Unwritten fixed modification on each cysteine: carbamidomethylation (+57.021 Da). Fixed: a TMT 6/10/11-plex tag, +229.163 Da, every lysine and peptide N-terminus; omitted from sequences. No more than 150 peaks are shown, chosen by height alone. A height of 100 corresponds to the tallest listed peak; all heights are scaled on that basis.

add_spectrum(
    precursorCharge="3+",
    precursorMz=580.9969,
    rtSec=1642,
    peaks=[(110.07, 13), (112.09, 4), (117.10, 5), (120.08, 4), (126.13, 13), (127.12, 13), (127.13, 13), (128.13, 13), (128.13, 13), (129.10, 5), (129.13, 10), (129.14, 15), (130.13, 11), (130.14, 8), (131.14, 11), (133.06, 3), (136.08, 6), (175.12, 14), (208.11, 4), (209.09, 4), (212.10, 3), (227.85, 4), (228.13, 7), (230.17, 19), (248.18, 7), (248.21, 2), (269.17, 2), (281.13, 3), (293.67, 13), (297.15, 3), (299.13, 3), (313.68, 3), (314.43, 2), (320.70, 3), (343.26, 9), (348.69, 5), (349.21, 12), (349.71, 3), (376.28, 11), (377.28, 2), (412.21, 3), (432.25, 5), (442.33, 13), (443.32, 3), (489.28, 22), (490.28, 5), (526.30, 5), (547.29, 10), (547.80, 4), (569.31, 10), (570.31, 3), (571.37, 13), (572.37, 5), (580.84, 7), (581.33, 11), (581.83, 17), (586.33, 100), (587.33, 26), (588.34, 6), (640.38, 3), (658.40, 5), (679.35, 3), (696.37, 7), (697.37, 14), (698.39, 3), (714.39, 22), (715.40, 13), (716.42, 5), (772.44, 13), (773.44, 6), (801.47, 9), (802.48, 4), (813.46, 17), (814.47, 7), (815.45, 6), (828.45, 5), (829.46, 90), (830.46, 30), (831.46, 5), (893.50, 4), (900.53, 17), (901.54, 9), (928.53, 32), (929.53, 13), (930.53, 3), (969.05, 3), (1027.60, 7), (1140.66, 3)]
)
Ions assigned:
112.09	imm(R-NH3)
126.13	reporter
127.12	reporter
127.13	reporter
128.13	reporter
128.13	reporter
129.13	reporter
129.14	reporter
130.13	reporter
130.14	reporter
131.14	reporter
175.12	y1
212.10	int PGG
228.13	int VQ
230.17	cleaved tag
293.67	y6^2+
299.13	int PGGS
348.69	y7-H2O^2+
432.25	y4
489.28	y5
490.28	y5 13C
569.31	y6-NH3
570.31	y6-NH3 13C
586.33	y6
587.33	y6 13C
588.34	y6 13C2
696.37	y7-H2O
697.37	y7-NH3
714.39	y7
813.46	y8
814.47	y8 13C
815.45	b7
900.53	a8
901.54	a8 13C
928.53	b8
929.53	b8 13C
930.53	b8 13C2
1027.60	b9
Likeliest peptide: VVESGGGLVQPGGSLR
ID confidence: 90%
Chemical formula: C72[13C]4H130N21[15N]O24
Monoisotopic mass: 1739.9733 Da
Precursor error: -2.5 ppm
Matched intensity: 56%
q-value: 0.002
Precursor neutral mass: 1739.969 Da
Residues whose order the peaks leave open: V1-G7, G13-L15

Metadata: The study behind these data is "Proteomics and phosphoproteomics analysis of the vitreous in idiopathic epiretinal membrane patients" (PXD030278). Sample organism: Homo sapiens. Recorded for this sample: material: vitreous humor. Protein digestion was performed with trypsin. Peptides were fragmented with HCD and the spectra were recorded on Orbitrap Exploris 480.